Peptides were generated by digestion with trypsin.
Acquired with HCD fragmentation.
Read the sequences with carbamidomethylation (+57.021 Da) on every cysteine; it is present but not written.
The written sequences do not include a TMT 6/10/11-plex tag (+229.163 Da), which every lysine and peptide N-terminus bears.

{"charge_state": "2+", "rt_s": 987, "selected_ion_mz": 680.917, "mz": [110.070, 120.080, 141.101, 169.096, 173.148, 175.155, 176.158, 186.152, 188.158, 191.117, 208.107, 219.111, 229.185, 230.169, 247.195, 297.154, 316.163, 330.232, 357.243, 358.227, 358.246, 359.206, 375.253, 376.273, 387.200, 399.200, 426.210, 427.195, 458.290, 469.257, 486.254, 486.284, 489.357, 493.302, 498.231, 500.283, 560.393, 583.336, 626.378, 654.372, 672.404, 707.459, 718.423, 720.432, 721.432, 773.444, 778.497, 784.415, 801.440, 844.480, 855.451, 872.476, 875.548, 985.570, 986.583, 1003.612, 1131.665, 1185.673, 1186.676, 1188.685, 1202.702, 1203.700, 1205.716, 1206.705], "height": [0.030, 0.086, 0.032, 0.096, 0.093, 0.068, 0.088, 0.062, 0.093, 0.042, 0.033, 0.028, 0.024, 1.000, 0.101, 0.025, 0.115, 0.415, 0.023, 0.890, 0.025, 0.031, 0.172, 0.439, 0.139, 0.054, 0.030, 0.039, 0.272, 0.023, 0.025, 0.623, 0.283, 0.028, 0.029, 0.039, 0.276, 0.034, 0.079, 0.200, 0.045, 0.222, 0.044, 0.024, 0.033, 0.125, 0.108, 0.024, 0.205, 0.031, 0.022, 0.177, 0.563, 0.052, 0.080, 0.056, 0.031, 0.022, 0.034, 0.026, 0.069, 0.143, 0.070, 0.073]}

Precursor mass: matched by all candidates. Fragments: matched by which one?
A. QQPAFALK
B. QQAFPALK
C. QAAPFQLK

A
Count the b and y ions that match: 13 for A, 10 for B and 6 for C.

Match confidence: confident
Interpreted peaks: immonium F 120.080; int PA-CO 141.101; int PA 169.096; int AF-CO 191.117; int AF 219.111; whole tag 230.169; int QPA 297.154; int PAF 316.163; a1 330.232; b1 358.227; y1 376.273; int PAFA 387.200; a2 458.290; b2-NH3 469.257; b2 486.284; y2 489.357; int PAFAL 500.283; y3 560.393; b3 583.336; a4 626.378; b4 654.372; parent-NH3++ 672.404; y4 707.459; a5 773.444; y5 778.497; b5-NH3 784.415; b5 801.440; a6 844.480; b6-NH3 855.451; b6 872.476; y6 875.548; y7-NH3 986.583; y7 1003.612